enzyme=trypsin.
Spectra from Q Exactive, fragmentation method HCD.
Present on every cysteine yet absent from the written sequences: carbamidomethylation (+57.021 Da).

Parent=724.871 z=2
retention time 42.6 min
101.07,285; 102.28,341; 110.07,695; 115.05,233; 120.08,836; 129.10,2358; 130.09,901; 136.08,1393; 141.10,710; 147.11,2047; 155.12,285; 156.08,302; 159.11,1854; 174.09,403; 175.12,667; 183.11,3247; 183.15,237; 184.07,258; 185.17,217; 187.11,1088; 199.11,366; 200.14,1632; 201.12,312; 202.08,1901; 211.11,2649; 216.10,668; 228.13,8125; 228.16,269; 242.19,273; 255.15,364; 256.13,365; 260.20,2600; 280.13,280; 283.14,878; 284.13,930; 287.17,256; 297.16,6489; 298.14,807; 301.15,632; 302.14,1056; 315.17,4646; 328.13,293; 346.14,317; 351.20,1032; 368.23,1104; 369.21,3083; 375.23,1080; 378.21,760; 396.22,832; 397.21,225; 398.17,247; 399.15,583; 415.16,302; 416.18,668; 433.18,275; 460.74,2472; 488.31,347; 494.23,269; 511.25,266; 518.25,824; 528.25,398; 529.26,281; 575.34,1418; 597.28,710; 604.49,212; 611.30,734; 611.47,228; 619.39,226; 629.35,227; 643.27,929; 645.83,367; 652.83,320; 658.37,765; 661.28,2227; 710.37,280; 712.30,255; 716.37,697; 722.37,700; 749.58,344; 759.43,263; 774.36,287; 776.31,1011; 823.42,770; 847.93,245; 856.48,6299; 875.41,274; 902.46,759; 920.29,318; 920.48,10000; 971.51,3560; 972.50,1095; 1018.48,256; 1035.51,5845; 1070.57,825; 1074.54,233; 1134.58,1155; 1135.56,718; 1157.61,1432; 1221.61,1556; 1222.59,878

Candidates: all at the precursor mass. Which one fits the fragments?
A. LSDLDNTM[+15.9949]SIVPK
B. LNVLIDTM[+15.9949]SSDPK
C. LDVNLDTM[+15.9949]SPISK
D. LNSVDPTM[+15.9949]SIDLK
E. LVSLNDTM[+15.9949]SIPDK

The answer is LNSVDPTM[+15.9949]SIDLK, option D. b and y ions matched to peaks: 3 for A, 4 for B, 1 for C, 17 for D and 1 for E.

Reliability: high, 99%
What each peak is: y8 (920.48) | b2 (228.13) | b3-H2O (297.16) | y8-CH4SO (856.48) | y9 (1035.51) | b3 (315.17) | y9-CH4SO (971.51) | internal SI-H2O (183.11) | b2-NH3 (211.11) | y2 (260.20) | y8^2+ (460.74) | y1-H2O (129.10) | internal PTM[+15.9949]SID (661.28) | y1 (147.11) | internal NS (202.08) | internal SV-CO (159.11) | a2 (200.14) | y11 (1221.61) | y11-CH4SO (1157.61) | y5 (575.34) | y10 (1134.58) | internal SV (187.11) | y3 (375.23) | internal SVD (302.14) | internal SVD-H2O (284.13) | y1-NH3 (130.09) | internal NSV-H2O (283.14) | b4-H2O (396.22) | y10-CH4SO (1070.57) | y9^2+ (518.25) | b3-NH3 (298.14) | y7 (823.42) | y8-H2O (902.46) | y11^2+ (611.30) | y6 (722.37) | internal NSVD (416.18) | internal NSV (301.15) | internal NS-CO (174.09) | internal PT (199.11) | y4 (488.31) | internal PTM[+15.9949] (346.14) | internal SI (201.12) | internal PTM[+15.9949]-H2O (328.13) | b5 (529.26) | internal PTM[+15.9949]S (433.18) | y2-H2O (242.19) | b5-H2O (511.25) | y7-CH4SO (759.43) | internal NS-H2O (184.07) | a3 (287.17) | y9-NH3 (1018.48) | b4-NH3 (397.21)